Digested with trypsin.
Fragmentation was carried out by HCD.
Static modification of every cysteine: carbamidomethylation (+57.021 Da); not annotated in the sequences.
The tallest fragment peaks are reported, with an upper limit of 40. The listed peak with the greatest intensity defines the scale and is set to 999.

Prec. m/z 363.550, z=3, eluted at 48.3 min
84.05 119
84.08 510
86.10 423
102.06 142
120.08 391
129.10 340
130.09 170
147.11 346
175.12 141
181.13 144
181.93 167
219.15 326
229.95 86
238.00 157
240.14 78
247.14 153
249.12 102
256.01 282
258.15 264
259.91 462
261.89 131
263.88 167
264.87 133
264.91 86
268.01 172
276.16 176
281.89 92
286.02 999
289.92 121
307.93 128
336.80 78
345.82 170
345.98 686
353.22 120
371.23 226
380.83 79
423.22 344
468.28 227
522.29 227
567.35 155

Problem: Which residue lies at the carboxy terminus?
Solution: It is lysine (K).

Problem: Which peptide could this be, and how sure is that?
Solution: {"KLEPVVFEK": "99%"}

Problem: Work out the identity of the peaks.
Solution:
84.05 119 immonium E-H2O
84.08 510 immonium K-NH3
86.10 423 immonium L/I
102.06 142 immonium E
120.08 391 immonium F
129.10 340 y1-H2O+
130.09 170 y1-NH3+
147.11 346 y1+
175.12 141 ?
181.13 144 ?
181.93 167 ?
219.15 326 ?
229.95 86 ?
238.00 157 ?
240.14 78 ?
247.14 153 ?
249.12 102 ?
256.01 282 ?
258.15 264 y2-H2O+
259.91 462 ?
261.89 131 ?
263.88 167 ?
264.87 133 ?
264.91 86 ?
268.01 172 ?
276.16 176 y2+
281.89 92 ?
286.02 999 ?
289.92 121 ?
307.93 128 ?
336.80 78 ?
345.82 170 ?
345.98 686 ?
353.22 120 b3-H2O+
371.23 226 b3+
380.83 79 ?
423.22 344 y3+
468.28 227 b4+
522.29 227 y4+
567.35 155 b5+

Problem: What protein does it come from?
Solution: Stromal membrane-associated protein 2 (SMAP2, Q8WU79), residues 152 to 160.

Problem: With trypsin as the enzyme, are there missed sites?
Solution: 1 missed, following K1.

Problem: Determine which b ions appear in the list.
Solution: b3, b4 and b5.

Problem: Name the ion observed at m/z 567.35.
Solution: The peak at m/z 567.35 belongs to b5+, i.e. the first 5 residues (KLEPV), charge 1+.